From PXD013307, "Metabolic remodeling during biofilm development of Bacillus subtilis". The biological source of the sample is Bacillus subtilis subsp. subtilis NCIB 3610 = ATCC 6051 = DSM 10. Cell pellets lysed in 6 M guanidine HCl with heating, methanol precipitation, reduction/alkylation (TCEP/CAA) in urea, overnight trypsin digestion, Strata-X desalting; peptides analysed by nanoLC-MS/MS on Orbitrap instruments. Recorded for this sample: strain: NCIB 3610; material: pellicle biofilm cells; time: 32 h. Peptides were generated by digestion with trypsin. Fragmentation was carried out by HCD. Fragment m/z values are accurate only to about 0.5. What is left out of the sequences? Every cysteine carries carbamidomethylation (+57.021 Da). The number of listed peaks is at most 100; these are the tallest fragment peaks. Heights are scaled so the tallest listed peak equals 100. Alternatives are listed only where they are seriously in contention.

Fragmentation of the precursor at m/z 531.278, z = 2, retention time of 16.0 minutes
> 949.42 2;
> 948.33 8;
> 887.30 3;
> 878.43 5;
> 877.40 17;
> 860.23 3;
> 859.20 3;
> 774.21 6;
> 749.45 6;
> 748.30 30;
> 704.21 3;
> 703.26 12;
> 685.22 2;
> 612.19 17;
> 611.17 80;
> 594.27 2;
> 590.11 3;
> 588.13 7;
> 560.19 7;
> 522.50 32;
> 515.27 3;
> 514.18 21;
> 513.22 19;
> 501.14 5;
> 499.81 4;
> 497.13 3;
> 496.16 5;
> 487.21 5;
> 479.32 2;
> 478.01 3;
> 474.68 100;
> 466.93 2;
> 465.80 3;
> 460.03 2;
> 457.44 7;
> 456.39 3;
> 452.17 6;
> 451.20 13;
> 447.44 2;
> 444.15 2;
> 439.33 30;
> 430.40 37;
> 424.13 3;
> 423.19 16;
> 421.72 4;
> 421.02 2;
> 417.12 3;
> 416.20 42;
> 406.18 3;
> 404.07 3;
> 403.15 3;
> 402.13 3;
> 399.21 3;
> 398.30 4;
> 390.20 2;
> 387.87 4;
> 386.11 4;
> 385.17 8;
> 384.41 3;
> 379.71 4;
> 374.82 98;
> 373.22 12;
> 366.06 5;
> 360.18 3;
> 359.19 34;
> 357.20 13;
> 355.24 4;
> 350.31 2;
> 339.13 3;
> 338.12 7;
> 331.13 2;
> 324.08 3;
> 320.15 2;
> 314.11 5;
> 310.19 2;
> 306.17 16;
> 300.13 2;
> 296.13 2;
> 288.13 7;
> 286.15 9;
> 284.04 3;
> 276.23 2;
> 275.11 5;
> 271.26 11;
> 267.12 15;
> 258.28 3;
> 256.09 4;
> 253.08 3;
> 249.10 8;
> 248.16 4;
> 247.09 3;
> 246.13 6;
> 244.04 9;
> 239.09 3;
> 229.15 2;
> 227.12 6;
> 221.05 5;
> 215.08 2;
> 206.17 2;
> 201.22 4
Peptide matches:
  LAEHHDALR, 80%
  IAEHHDALR, 20%
Leucine and isoleucine cannot be told apart here.
Fragment annotation, taking the likeliest candidate:
- a3, 286.15
- y2, 288.13
- b3-H2O, 296.13
- y5++, 306.17
- b3, 314.11
- y3, 359.19
- y3 13C, 360.18
- y6++, 374.82
- a4, 423.19
- y7++, 439.33
- b4, 451.20
- y8++, 474.68
- precursor-H2O++, 522.50
- y5-NH3, 594.27
- y5, 611.17
- y5 13C, 612.19
- b6-H2O, 685.22
- b6, 703.26
- b6 13C, 704.21
- y6, 748.30
- y6 13C, 749.45
- b7, 774.21
- y7, 877.40
- y7 13C, 878.43
- b8, 887.30
- y8, 948.33
- y8 13C, 949.42